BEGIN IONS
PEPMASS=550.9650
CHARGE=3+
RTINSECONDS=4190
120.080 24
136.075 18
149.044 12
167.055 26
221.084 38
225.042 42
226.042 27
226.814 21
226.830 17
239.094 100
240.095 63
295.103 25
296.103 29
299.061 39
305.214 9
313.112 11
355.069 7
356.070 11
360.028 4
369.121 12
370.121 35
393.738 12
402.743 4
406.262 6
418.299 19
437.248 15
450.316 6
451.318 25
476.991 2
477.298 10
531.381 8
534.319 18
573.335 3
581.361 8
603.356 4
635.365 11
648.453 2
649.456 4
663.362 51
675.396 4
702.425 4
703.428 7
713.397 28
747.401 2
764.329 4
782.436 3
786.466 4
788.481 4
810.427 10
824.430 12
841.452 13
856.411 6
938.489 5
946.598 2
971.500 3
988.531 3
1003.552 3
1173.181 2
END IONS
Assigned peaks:
mz,ion
663.362,b4
713.397,y5
120.080,imm(F)
136.075,imm(Y)
534.319,b3
437.248,y3
841.452,y6
824.430,y6-NH3
635.365,a4
810.427,b5
477.298,b2
305.214,cleaved tag
406.262,b1
938.489,b6
782.436,a5
988.531,y7
971.500,y7-NH3
Candidate: (tmtpro)-TAGEFQYIYVR (confidence 0.99)
Molecular formula: C71[13C]7H116N16[15N]2O21 | Calculated monoisotopic mass: 1649.8738 Da | Intensity explained: 27% | Backbone bonds with an ion: 7 of 10 | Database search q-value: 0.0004 | Source protein: Putative signal peptide protein containing LysM motif (Bd2473, Q6MKC8) | Position in protein: 311-321 | Organism: Bdellovibrio bacteriovorus | Residues the ladder does not order: Y7-I8, Y9-R11

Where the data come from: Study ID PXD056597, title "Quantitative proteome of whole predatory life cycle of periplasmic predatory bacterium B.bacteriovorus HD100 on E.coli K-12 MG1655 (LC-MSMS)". The analysed material came from Bdellovibrio bacteriovorus HD100. Conditions of this sample: strain: HD100 and K-12 MG1655; material: cell pellet; genotype: wild type; medium: Ca/HEPES buffer. The proteins were cleaved with trypsin. Mass spectrometer: Orbitrap Fusion Lumos.